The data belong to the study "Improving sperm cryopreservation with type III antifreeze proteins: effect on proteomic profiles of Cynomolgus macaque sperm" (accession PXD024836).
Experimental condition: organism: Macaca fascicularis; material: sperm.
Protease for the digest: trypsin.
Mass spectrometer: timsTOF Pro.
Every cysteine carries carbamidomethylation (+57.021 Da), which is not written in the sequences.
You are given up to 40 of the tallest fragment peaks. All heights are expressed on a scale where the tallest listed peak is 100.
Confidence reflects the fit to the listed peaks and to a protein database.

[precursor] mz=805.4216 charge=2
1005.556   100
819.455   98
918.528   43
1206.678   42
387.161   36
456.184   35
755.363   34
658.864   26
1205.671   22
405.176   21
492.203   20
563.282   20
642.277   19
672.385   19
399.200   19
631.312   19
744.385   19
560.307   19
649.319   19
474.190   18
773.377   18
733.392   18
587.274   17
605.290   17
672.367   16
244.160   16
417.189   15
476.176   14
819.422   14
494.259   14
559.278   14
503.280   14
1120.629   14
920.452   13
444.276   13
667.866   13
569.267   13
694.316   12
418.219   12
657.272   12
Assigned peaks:
| m/z | ion |
|---|---|
| 244.160 | y2 |
| 444.276 | y4 |
| 672.385 | y6 |
| 819.455 | y7 |
| 918.528 | y8 |
| 1005.556 | y9 |
| 503.280 | y9(2+) |
| 1205.671 | y11 |
| 405.176 | b3 |
| 492.203 | b4 |
| 605.290 | b5 |
| 658.864 | y12-NH3(2+) |
| 387.161 | b3-H2O |
| 474.190 | b4-H2O |
| 587.274 | b5-H2O |
| 773.377 | b7-H2O |
| 920.452 | b8-H2O |
Likeliest peptide: EFQSLSVFIDSIPK
Probability: 99%
Other possibilities: none
Formula: C75H116N16O23
Matched intensity: 55%
Bond coverage: 8 of 13
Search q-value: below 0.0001
Measured neutral mass: 1608.829 Da
Stretches of unproven order: E1-Q3, I9-D10, S11-I12, P13-K14